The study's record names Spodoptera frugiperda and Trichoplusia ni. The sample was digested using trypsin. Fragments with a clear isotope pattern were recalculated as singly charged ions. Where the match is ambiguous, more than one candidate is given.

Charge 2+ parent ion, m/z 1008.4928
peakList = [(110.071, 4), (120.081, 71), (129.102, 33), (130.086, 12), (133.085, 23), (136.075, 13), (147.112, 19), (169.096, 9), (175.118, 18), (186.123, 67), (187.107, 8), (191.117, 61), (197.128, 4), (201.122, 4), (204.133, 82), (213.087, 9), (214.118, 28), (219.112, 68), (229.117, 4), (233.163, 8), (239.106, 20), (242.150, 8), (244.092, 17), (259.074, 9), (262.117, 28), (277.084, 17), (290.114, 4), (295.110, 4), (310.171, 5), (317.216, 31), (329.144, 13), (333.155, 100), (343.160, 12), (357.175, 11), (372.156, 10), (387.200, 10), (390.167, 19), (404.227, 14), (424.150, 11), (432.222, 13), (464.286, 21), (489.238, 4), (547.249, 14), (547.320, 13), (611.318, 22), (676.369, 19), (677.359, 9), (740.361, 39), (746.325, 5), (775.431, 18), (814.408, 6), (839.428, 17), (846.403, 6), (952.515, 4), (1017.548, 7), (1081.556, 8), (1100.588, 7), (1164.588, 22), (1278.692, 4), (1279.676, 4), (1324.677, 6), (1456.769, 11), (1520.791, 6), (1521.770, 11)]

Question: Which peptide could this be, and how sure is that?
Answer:
* AFNVDQLM[Oxidation]ELVEM[Oxidation]FIGK 99%

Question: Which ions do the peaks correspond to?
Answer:
120.081 imm F
129.102 y1-H2O
130.086 y1-NH3
147.112 y1
186.123 y2-H2O
187.107 y2-NH3
191.117 a2
201.122 internal VE-CO
204.133 y2
214.118 internal NV
219.112 b2
229.117 internal VE
242.150 internal QL
244.092 internal DQ
259.074 internal M[Oxidation]E-H2O
262.117 internal FN
277.084 internal M[Oxidation]E
295.110 internal M[Oxidation]F
317.216 y3
329.144 internal NVD
333.155 b3
343.160 internal VDQ
357.175 internal DQL
372.156 internal LM[Oxidation]E-H2O
390.167 internal LM[Oxidation]E
404.227 a4
424.150 internal EM[Oxidation]F
432.222 b4
464.286 y4
489.238 internal M[Oxidation]ELV
547.249 b5
547.320 y5-CH4SO
611.318 y5
740.361 y6
775.431 y7-CH4SO
839.428 y7
952.515 y8
1081.556 y9
1164.588 y10-CH4SO

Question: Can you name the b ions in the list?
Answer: b2, b3, b4 and b5.